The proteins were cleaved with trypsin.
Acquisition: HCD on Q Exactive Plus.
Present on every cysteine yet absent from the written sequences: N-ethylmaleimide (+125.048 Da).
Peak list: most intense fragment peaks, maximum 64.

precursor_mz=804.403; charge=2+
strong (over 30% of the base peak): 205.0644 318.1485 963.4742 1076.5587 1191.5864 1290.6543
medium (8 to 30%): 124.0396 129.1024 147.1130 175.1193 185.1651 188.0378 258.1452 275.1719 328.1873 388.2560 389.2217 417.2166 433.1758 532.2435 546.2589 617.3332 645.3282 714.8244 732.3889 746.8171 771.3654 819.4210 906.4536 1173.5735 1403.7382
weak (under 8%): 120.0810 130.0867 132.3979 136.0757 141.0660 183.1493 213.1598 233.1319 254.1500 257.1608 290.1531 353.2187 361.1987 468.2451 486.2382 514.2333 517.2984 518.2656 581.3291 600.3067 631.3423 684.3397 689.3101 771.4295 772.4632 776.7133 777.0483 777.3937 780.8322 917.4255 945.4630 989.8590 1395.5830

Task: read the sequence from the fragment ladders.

The neutral mass is 1606.791 Da for the 2+ precursor at m/z 804.403.

Beginning at water plus a proton (19.018), read the y ions from the C-terminus:
y1 147.1130: +128.0952 = K
y2 275.1719: +128.0589 = Q
y3 388.2560: +113.0841 = L/I
y4 517.2984: +129.0424 = E
y5 631.3423: +114.0439 = N
y6 732.3889: +101.0466 = T
y7 819.4210: +87.0321 = S
y8 906.4536: +87.0326 = S
y9 963.4742: +57.0206 = G
y10 1076.5587: +113.0845 = L/I
y11 1191.5864: +115.0277 = D
y12 1290.6543: +99.0679 = V
y13 1403.7382: +113.0839 = L/I
How far from the last y ion to MH+? 204.06 = a gap (could be G + M(+15.99), in either order)

The b series goes from the N-terminus, and its starting value is a proton (1.007):
b2 205.0644: +204.0571 = a gap (could be G + M(+15.99), in either order)
b3 318.1485: +113.0841 = L/I
b4 417.2166: +99.0681 = V
b5 532.2435: +115.0269 = D
b6 645.3282: +113.0847 = L/I

What the steps support is [gap 204.0571]LVDLGSSTNELQK; they leave the rest open. L = Leu or Ile.

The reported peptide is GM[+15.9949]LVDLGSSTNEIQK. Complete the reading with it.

204.0571 Da is GM[+15.9949], whose residues add up to 204.057.
Total: 1606.787 Da calculated, 1606.791 Da from the precursor.

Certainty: near certain, 99%
Fragment matches: y1-H2O 129.1024 | y1-NH3 130.0867 | b2-CH4SO 141.0660 | y1 147.1130 | internal LV-CO 185.1651 | b2 205.0644 | internal LV 213.1598 | b3-CH4SO 254.1500 | y2-H2O 257.1608 | y2-NH3 258.1452 | y2 275.1719 | a3 290.1531 | b3 318.1485 | internal LVD 328.1873 | b4-CH4SO 353.2187 | y3 388.2560 | a4 389.2217 | b4 417.2166 | b5-CH4SO 468.2451 | b5-H2O 514.2333 | y4 517.2984 | b5 532.2435 | b6-CH4SO 581.3291 | a6 617.3332 | y5 631.3423 | b6 645.3282 | b7-H2O 684.3397 | y6 732.3889 | b8-H2O 771.3654 | y7 819.4210 | y8 906.4536 | y9-H2O 945.4630 | y9 963.4742 | y10 1076.5587 | y11-H2O 1173.5735 | y11 1191.5864 | y12 1290.6543 | y13 1403.7382